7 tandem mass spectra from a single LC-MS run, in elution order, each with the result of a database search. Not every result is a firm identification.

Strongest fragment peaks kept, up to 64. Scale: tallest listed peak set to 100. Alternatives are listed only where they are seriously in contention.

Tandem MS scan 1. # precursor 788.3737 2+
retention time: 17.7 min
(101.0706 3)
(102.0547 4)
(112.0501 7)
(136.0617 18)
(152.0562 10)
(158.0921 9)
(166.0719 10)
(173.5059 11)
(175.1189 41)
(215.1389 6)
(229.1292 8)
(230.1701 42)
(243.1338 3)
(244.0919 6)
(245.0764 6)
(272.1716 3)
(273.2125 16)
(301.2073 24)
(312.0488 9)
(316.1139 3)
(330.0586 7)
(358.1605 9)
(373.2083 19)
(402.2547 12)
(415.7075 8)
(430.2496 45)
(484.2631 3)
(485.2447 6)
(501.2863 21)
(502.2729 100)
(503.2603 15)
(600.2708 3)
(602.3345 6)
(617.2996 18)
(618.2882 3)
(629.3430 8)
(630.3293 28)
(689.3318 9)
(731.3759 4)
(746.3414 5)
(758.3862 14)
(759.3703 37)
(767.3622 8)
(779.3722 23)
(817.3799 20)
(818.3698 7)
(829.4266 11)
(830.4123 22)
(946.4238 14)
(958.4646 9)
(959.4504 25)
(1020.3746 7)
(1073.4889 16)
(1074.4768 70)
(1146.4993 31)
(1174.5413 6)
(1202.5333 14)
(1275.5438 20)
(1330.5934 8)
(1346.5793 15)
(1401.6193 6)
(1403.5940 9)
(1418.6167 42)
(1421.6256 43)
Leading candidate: [TMT6plex]-AEAQ[Deamidated]EAEDQQAR (0.99)
Modified residues: a TMT 6/10/11-plex tag on the N-terminus and deamidation on Q4; Monoisotopic mass: 1574.7375 Da; Residues the ladder does not order: none
What each peak is: [(101.0706, "Q immonium"), (102.0547, "E immonium"), (158.0921, "y1-17"), (175.1189, "y1"), (229.1292, "y2-17"), (230.1701, "tag ion"), (244.0919, "internal-DQ"), (245.0764, "internal-ED"), (273.2125, "a1"), (301.2073, "b1"), (316.1139, "internal-AED"), (402.2547, "a2"), (430.2496, "b2"), (484.2631, "y4-18"), (485.2447, "y4-17"), (501.2863, "b3"), (502.2729, "y4"), (600.2708, "y5-17"), (602.3345, "a4"), (617.2996, "y5"), (630.3293, "b4"), (731.3759, "a5"), (746.3414, "y6"), (759.3703, "b5"), (779.3722, "parent-18^2"), (817.3799, "y7"), (830.4123, "b6"), (946.4238, "y8"), (959.4504, "b7"), (1074.4768, "b8"), (1146.4993, "y10"), (1174.5413, "a9"), (1202.5333, "b9"), (1275.5438, "y11"), (1330.5934, "b10"), (1401.6193, "b11")]

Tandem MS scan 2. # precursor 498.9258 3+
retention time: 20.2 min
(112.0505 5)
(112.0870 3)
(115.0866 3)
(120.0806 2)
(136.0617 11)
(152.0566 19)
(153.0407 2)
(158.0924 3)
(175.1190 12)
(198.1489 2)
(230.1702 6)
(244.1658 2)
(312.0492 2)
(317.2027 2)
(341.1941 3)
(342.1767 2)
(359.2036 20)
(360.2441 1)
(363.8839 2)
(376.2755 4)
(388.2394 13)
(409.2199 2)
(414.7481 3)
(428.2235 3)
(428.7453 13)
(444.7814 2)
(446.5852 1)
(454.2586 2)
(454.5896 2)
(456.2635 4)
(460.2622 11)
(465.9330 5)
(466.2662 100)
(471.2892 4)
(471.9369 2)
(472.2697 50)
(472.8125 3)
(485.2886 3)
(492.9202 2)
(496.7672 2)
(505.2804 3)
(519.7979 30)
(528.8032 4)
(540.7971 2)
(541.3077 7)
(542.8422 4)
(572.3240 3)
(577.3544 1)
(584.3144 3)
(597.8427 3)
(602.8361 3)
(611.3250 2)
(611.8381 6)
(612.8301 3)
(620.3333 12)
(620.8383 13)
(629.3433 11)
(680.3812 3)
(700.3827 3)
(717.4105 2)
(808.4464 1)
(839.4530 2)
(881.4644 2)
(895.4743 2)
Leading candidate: [TMT6plex]-SAPSGARLS[Phospho]PSR (0.99)
Modified residues: a TMT 6/10/11-plex tag on the N-terminus and phosphorylation on S9; Monoisotopic mass: 1493.7554 Da; Residues the ladder does not order: L8-S9, P10-S11
What each peak is: [(112.0870, "R-17 immonium"), (158.0924, "y1-17"), (175.1190, "y1"), (230.1702, "tag ion"), (317.2027, "b1"), (341.1941, "y3-18"), (342.1767, "y3-17"), (359.2036, "y3"), (360.2441, "a2"), (388.2394, "b2"), (428.2235, "y4-98"), (428.7453, "b7^2"), (466.2662, "parent-98^3"), (485.2886, "b3"), (492.9202, "parent-18^3"), (505.2804, "y10-98^2"), (519.7979, "b9-98^2"), (540.7971, "y11-98^2"), (541.3077, "y5-98"), (572.3240, "b4"), (611.8381, "b11-98^2"), (629.3433, "b5"), (700.3827, "b6"), (839.4530, "b7-17")]

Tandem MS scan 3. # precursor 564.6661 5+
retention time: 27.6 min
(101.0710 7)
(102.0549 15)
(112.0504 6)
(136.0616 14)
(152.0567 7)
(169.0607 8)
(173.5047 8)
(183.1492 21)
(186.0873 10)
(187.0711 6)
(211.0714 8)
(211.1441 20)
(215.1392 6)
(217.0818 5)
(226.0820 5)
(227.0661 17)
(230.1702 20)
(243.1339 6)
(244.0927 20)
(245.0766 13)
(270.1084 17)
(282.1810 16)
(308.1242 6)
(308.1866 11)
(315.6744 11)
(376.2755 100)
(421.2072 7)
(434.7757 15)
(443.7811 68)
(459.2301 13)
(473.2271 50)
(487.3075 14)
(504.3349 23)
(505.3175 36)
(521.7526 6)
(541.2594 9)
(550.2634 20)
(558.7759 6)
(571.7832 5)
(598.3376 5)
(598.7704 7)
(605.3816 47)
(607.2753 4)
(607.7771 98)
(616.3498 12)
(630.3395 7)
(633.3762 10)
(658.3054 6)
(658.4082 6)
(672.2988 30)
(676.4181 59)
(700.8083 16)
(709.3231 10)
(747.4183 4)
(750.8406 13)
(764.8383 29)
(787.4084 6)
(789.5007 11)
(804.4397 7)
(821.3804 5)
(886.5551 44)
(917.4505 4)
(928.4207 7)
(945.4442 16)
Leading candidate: [TMT6plex]-REDEGEPGDEGQLEDEGNQEK[TMT6plex] selected as M+1 (0.99)
Modified residues: a TMT 6/10/11-plex tag on the N-terminus and a TMT 6/10/11-plex tag on K21; Monoisotopic mass: 2817.2942 Da; Residues the ladder does not order: R1-D3, E4-E6, E14-E16
What each peak is: [(101.0710, "Q immonium"), (102.0549, "E immonium"), (169.0607, "internal-EG-18"), (186.0873, "internal-GQ"), (187.0711, "internal-EG"), (215.1392, "internal-LE-28"), (217.0818, "internal-ED-28"), (227.0661, "internal-ED-18"), (230.1702, "tag ion"), (243.1339, "internal-LE"), (245.0766, "internal-ED"), (270.1084, "internal-PGD"), (308.1866, "y3-18^2"), (315.6744, "b3^2"), (376.2755, "y1"), (473.2271, "b6^2"), (487.3075, "y2-18"), (505.3175, "y2"), (521.7526, "b7^2"), (541.2594, "b8-18^2"), (550.2634, "b8^2"), (598.7704, "b9-18^2"), (607.7771, "b9^2"), (616.3498, "y3-17"), (630.3395, "b3"), (633.3762, "y3"), (672.2988, "b10^2"), (700.8083, "b11^2"), (747.4183, "y4"), (764.8383, "b12^2"), (787.4084, "y5-17"), (804.4397, "y5"), (821.3804, "b13^2"), (917.4505, "a6"), (928.4207, "b6-17"), (945.4442, "b6")]

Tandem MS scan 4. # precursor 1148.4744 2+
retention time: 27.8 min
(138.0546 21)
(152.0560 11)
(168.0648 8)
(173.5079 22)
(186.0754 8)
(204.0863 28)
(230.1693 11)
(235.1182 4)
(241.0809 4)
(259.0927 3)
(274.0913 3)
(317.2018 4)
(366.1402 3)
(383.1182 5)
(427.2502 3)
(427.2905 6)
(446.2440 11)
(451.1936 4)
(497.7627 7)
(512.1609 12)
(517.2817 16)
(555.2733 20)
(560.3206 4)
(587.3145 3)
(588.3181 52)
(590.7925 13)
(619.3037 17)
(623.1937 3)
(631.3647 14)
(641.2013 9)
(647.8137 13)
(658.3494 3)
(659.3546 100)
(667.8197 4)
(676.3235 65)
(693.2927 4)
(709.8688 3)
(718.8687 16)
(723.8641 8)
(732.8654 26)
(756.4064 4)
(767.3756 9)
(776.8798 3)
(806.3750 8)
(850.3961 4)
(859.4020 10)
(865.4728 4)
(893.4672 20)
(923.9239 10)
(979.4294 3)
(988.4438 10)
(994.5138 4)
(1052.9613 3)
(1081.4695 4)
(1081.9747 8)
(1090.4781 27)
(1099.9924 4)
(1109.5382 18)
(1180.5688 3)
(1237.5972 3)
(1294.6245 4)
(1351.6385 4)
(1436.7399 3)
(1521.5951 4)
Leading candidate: [TMT6plex]-SEAAAPHTDAGGGLS[Phospho]SDEEEG (0.80) or [TMT6plex]-SEAAAPHTDAGGGLSS[Phospho]DEEEG (0.20)
What each peak is for the first candidate: [(230.1693, "tag ion"), (235.1182, "internal-PH"), (241.0809, "internal-EE-18"), (259.0927, "internal-EE"), (317.2018, "b1"), (446.2440, "b2"), (451.1936, "internal-PHTD"), (517.2817, "b3"), (560.3206, "a4"), (588.3181, "b4"), (590.7925, "b10^2"), (619.3037, "b11^2"), (631.3647, "a5"), (647.8137, "b12^2"), (659.3546, "b5"), (676.3235, "b13^2"), (723.8641, "b14-18^2"), (732.8654, "b14^2"), (756.4064, "b6"), (767.3756, "b15-98^2"), (865.4728, "a7"), (893.4672, "b7"), (994.5138, "b8"), (1109.5382, "b9"), (1180.5688, "b10"), (1237.5972, "b11"), (1294.6245, "b12"), (1351.6385, "b13")]

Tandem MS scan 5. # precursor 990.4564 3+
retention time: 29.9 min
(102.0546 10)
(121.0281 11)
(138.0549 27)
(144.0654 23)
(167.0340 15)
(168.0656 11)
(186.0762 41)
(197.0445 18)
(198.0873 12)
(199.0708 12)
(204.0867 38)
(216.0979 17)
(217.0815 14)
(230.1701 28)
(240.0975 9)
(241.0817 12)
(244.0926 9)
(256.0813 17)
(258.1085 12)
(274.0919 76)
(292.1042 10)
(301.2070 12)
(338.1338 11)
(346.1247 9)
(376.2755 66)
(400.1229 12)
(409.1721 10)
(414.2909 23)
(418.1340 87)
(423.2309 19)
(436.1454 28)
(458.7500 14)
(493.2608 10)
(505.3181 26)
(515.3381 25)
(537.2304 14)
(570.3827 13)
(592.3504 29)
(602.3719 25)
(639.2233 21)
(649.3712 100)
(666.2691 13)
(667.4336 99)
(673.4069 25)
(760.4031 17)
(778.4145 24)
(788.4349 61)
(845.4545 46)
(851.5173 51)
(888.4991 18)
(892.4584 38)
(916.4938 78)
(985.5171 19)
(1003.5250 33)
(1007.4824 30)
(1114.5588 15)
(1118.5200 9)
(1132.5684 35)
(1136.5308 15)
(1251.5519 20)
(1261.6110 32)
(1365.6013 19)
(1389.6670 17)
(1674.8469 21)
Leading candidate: [TMT6plex]-ALTSADGASEEQSQNDEDNQ[Deamidated]GSEK[TMT6plex] (0.90) or [TMT6plex]-ALTSADGASEEQSQNDEDN[Deamidated]QGSEK[TMT6plex] (0.10)
Modified residues: a TMT 6/10/11-plex tag on the N-terminus, deamidation on Q20 and a TMT 6/10/11-plex tag on K24; Monoisotopic mass: 2968.3423 Da; Residues the ladder does not order: S13-Q14
What each peak is for the first candidate: [(102.0546, "E immonium"), (198.0873, "internal-QS-18"), (199.0708, "internal-SE-18"), (216.0979, "internal-QS"), (217.0815, "internal-SE"), (230.1701, "tag ion"), (240.0975, "internal-EQ-18"), (244.0926, "internal-NQ[Deamidated]"), (258.1085, "internal-EQ"), (301.2070, "b1"), (346.1247, "internal-SEE"), (376.2755, "y1"), (414.2909, "b2"), (505.3181, "y2"), (515.3381, "b3"), (592.3504, "y3"), (602.3719, "b4"), (649.3712, "y4"), (673.4069, "b5"), (760.4031, "y5-18"), (778.4145, "y5"), (788.4349, "b6"), (845.4545, "b7"), (888.4991, "a8"), (892.4584, "y6"), (916.4938, "b8"), (985.5171, "b9-18"), (1003.5250, "b9"), (1007.4824, "y7"), (1114.5588, "b10-18"), (1118.5200, "y8-18"), (1132.5684, "b10"), (1136.5308, "y8"), (1251.5519, "y9"), (1261.6110, "b11"), (1365.6013, "y10"), (1389.6670, "b12")]

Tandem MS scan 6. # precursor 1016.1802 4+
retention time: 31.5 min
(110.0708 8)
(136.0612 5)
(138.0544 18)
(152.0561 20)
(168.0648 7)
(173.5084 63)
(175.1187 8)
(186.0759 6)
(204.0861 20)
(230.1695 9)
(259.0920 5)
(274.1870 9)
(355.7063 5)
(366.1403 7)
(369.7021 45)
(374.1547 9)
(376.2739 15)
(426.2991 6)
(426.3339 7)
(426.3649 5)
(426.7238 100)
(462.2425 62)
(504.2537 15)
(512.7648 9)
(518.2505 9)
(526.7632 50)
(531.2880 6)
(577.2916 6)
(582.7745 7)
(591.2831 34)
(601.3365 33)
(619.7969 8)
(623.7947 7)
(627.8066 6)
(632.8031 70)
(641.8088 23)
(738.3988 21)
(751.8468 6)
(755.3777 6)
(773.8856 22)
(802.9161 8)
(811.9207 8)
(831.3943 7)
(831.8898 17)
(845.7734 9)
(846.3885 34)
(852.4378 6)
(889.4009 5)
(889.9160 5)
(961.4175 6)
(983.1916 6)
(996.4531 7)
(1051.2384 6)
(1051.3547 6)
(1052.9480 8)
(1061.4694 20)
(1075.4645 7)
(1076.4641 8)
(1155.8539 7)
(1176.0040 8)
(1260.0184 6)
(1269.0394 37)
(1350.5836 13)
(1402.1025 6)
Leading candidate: [TMT6plex]-ELEHNAEETYGENDEN[Deamidated]T[Phospho]DDK[TMT6plex]NNDGEEQEVR (0.30) or [TMT6plex]-ELEHNAEETYGEN[Deamidated]DENT[Phospho]DDK[TMT6plex]NNDGEEQEVR (0.30) or [TMT6plex]-ELEHNAEETY[Phospho]GENDENTDDK[TMT6plex]NNDGEEQEVR selected as M+1 (0.15) or [TMT6plex]-ELEHNAEETYGENDENT[Phospho]DDK[TMT6plex]N[Deamidated]NDGEEQEVR (0.10)
What each peak is for the first candidate: [(110.0708, "H immonium"), (175.1187, "y1"), (230.1695, "tag ion"), (259.0920, "internal-EE"), (274.1870, "y2"), (369.7021, "b4^2"), (426.7238, "b5^2"), (462.2425, "b6^2"), (518.2505, "b7-17^2"), (526.7632, "b7^2"), (531.2880, "y4"), (582.7745, "b8-17^2"), (591.2831, "b8^2"), (601.3365, "b3"), (632.8031, "b9-18^2"), (641.8088, "b9^2"), (738.3988, "b4"), (751.8468, "b11^2"), (773.8856, "y11^2"), (831.3943, "y12^2"), (846.3885, "y7"), (852.4378, "b5"), (961.4175, "y8"), (1052.9480, "b16^2"), (1075.4645, "y9"), (1076.4641, "y9 isotope")]

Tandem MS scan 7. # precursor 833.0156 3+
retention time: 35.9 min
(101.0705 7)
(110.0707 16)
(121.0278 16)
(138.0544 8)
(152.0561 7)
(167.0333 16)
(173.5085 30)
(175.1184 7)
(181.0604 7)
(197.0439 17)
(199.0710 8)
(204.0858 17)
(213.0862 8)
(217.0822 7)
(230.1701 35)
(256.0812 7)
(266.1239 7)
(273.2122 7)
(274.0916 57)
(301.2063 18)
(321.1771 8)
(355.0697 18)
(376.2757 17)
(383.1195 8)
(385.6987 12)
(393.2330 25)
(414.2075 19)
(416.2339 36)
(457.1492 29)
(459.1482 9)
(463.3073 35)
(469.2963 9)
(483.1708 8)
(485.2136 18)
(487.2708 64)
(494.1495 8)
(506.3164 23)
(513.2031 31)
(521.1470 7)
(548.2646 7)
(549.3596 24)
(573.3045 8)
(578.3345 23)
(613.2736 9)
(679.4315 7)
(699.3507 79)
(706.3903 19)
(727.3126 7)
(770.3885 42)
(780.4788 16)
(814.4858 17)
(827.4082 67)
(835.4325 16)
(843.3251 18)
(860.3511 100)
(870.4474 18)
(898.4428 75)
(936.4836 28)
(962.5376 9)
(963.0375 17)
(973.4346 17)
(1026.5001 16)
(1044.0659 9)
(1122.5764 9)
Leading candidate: [TMT6plex]-ADAPDAGAQS[Phospho]DSELPSYHQND (0.65) or [TMT6plex]-ADAPDAGAQSDS[Phospho]ELPSYHQND (0.30)
What each peak is for the first candidate: [(101.0705, "Q immonium"), (110.0707, "H immonium"), (199.0710, "internal-SE-18"), (213.0862, "internal-PD"), (217.0822, "internal-SE"), (230.1701, "tag ion"), (266.1239, "internal-HQ"), (273.2122, "a1"), (301.2063, "b1"), (416.2339, "b2"), (485.2136, "internal-PSYH"), (487.2708, "b3"), (513.2031, "y4"), (613.2736, "internal-PSYHQ"), (699.3507, "b5"), (727.3126, "internal-PSYHQN"), (770.3885, "b6"), (827.4082, "b7"), (843.3251, "y7-17"), (860.3511, "y7"), (870.4474, "a8"), (898.4428, "b8"), (973.4346, "y8"), (1026.5001, "b9")]

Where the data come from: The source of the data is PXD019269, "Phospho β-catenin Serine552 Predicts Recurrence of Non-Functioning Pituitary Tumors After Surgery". The sample derives from Homo sapiens. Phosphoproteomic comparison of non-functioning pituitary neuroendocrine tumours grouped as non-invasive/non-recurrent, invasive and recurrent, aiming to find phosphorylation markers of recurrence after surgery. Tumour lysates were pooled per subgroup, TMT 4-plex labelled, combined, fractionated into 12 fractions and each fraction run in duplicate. Conditions of this sample: material: pituitary tumour tissue; clinical group: non-functioning pituitary tumour; extract: TiO2 phosphopeptide enrichment; tmt channels: non-invasive/non-recurrent (126), invasive (127, 129), recurrent (130); fraction: bRPLC fraction 9. Digest: trypsin. Recorded with HCD fragmentation (instrument: LTQ Orbitrap).